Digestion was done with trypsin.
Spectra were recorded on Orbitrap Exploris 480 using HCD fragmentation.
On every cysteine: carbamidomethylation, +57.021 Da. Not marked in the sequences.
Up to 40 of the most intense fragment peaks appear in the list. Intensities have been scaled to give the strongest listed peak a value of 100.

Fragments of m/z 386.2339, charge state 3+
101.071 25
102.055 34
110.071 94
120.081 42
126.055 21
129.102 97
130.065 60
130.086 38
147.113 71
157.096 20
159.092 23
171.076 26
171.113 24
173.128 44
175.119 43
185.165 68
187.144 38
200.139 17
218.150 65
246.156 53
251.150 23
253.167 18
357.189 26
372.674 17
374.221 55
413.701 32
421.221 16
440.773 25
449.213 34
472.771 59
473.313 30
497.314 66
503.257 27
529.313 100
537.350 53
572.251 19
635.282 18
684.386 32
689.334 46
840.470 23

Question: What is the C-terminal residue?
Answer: Lysine, written K.

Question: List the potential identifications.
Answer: VLRPAM[Oxidation]VGVAK
Assignment confidence: secure, 99%

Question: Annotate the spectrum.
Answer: 529.313 -> y10++; 129.102 -> y1-H2O; 147.113 -> y1; 185.165 -> a2; 497.314 -> y10-CH4SO++; 218.150 -> y2; 472.771 -> y9++; 537.350 -> b5; 130.086 -> y1-NH3; 684.386 -> b6; 440.773 -> y9-CH4SO++; 840.470 -> b8; 200.139 -> y2-H2O

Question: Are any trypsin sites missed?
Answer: No missed sites.

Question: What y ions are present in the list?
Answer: y1, y2, y9 and y10.